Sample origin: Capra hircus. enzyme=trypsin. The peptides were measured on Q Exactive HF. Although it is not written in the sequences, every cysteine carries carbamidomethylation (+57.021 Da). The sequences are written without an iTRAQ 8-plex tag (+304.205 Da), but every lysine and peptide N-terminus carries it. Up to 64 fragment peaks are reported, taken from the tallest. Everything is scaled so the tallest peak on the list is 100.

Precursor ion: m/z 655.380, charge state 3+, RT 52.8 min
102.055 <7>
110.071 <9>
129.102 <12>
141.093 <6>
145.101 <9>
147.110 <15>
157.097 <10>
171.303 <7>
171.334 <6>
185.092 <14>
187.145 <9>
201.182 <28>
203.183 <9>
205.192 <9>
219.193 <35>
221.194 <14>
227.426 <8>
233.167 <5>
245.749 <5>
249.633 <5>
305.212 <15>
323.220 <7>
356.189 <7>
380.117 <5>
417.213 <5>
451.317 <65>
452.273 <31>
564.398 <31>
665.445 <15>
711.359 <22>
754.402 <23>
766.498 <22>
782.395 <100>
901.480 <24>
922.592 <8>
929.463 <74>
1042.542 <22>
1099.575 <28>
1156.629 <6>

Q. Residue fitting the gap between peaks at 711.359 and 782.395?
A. A residue mass of 71.037, that of alanine (A), matches the observed gap of 71.036.

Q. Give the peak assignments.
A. 451.32 -> y(1), 564.40 -> y(2), 665.45 -> y(3), 766.50 -> y(4), 922.59 -> y(6), 452.27 -> b(1), 711.36 -> b(4), 782.40 -> b(5), 929.46 -> b(6), 1042.54 -> b(7), 1099.58 -> b(8), 754.40 -> a(5), 129.10 -> int GV-CO, 157.10 -> int GV, 305.21 -> cleaved tag

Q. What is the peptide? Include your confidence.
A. FSDGAFLGVTTLK
How sure: firm
Runners-up: nothing close

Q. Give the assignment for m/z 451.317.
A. The identity of the m/z 451.317 peak is y(1): the last residue (K), charge 1+.

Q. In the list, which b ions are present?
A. b1, b4, b5, b6, b7 and b8.

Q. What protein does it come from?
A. Chondroadherin (A0A8C2SFT3), residues 261 to 273.

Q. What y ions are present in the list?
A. y1, y2, y3, y4 and y6.